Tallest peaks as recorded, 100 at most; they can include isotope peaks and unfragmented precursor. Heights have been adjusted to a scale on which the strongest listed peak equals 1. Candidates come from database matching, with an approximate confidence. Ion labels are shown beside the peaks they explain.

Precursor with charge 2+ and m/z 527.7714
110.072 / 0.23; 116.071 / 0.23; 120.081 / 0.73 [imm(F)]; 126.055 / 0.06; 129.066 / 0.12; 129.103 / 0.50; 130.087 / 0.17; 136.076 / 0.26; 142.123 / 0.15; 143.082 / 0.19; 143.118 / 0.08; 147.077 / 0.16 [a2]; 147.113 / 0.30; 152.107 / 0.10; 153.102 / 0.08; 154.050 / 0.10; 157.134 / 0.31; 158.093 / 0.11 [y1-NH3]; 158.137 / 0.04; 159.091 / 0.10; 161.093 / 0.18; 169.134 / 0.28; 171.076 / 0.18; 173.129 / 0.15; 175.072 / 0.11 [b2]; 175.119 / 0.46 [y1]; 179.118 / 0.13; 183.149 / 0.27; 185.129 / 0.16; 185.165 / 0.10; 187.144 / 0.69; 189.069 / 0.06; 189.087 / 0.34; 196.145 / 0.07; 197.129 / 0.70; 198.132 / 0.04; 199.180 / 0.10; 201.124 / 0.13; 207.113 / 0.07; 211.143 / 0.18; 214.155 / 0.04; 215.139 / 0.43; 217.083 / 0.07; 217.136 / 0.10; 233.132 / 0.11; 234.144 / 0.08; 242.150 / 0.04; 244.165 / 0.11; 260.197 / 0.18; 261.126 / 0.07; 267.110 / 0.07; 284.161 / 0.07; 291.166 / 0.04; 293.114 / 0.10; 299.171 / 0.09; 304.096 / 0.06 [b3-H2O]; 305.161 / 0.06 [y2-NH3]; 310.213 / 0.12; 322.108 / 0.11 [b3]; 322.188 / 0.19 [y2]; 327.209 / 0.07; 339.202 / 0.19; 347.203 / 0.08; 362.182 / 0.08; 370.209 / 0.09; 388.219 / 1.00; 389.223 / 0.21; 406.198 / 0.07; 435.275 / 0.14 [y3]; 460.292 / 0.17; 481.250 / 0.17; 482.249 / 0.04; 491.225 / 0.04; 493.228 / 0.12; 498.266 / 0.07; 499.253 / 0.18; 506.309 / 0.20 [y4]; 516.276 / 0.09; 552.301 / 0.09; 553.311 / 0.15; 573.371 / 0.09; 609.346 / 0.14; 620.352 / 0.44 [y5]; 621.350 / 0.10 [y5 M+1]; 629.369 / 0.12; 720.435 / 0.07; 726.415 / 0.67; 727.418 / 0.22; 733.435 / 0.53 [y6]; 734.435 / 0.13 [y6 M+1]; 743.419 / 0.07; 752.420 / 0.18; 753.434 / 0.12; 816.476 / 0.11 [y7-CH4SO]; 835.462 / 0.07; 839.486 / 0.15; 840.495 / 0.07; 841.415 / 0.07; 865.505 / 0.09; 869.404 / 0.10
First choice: SSM[Oxidation]LNALFR
Confidence: 99%
Share of listed intensity explained: 21%; Backbone bonds with an ion: 7 of 8; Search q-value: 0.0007; Neutral mass: 1053.528 Da

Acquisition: Proteolysis: trypsin. The instrument was Q Exactive.